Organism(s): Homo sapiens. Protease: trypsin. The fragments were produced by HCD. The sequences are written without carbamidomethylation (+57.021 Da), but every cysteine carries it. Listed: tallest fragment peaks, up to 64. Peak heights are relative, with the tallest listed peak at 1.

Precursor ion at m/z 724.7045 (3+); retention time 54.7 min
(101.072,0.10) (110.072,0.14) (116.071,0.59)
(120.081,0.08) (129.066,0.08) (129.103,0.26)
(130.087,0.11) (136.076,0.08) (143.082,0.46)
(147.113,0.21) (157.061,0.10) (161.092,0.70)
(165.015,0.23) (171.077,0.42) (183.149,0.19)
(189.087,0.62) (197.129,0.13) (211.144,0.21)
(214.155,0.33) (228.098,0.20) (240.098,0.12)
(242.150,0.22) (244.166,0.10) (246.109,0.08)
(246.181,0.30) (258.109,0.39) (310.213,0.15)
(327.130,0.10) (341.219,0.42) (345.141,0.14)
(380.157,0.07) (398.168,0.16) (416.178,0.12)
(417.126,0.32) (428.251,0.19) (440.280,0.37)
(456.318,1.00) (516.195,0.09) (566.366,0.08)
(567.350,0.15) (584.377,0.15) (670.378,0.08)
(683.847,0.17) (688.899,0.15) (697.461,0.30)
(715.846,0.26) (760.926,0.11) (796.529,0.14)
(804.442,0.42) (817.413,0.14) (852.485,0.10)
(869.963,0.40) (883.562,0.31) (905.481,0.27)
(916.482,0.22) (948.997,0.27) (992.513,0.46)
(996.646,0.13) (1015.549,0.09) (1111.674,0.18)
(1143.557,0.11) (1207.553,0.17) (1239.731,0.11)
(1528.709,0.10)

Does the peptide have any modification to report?
Modifications to report: none.

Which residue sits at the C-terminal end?
Residue: lysine (K).

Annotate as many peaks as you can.
* 147.113 = y1 +K
* 246.181 = y2 +V
* 456.318 = y4 +PI
* 584.377 = y5 +Q
* 697.461 = y6 +I
* 796.529 = y7 +V
* 883.562 = y8 +S
* 996.646 = y9 +L
* 1111.674 = y10 +D
* 1239.731 = y11 +Q
* 688.899 = y12 2+ +H
* 760.926 = y14 2+ +GS
* 804.442 = y15 2+ +S
* 869.963 = y16 2+ +M
* 905.481 = y17 2+ +A
* 948.997 = y18 2+ +S
* 992.513 = y19 2+ +S
* 189.087 = b2 +ST
* 129.103 = y1-H2O
* 130.087 = y1-NH3
* 567.350 = y5-NH3
* 171.077 = b2-H2O
* 258.109 = b3-H2O
* 345.141 = b4-H2O
* 416.178 = b5-H2O
* 161.092 = a2
* 183.149 = int PI-CO
* 211.144 = int PI
* 214.155 = int IQ-CO
* 228.098 = int SSA-H2O
* 242.150 = int IQ
* 246.109 = int SSA
* 310.213 = int PIV
* 341.219 = int VIQ
* 428.251 = int SVIQ
* 101.072 = Q immonium
* 110.072 = H immonium

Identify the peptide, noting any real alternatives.
STSSAMSGSHQDLSVIQPIVK (prob. 99%)